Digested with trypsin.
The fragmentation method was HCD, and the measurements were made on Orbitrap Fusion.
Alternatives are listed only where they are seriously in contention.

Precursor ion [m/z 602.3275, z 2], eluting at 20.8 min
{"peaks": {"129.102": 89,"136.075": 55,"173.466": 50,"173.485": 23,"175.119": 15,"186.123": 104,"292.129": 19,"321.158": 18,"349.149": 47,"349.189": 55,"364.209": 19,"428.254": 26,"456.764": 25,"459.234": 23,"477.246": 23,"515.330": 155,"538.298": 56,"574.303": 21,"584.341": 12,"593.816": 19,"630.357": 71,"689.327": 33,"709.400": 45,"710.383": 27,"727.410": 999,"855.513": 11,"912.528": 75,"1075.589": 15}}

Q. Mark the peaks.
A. 175.119 = y1 +R, 515.330 = y5, 630.357 = y6 +N(deam), 727.410 = y7 +P, 364.209 = y7²⁺, 855.513 = y8 +K, 428.254 = y8²⁺, 912.528 = y9 +G, 456.764 = y9²⁺, 1075.589 = y10 +Y, 538.298 = y10²⁺, 292.129 = b3 +GAY, 349.149 = b4 +G, 477.246 = b5 +K, 574.303 = b6 +P, 689.327 = b7 +N(deam), 710.383 = y7-NH3, 459.234 = b5-H2O, 321.158 = a4, 593.816 = p-NH3²⁺, 186.123 = GK internal, 349.189 = YGK internal, 136.075 = imm. Y

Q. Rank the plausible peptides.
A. GAYGKPN(deam)GLVAR (secure)

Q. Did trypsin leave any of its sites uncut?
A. None were missed.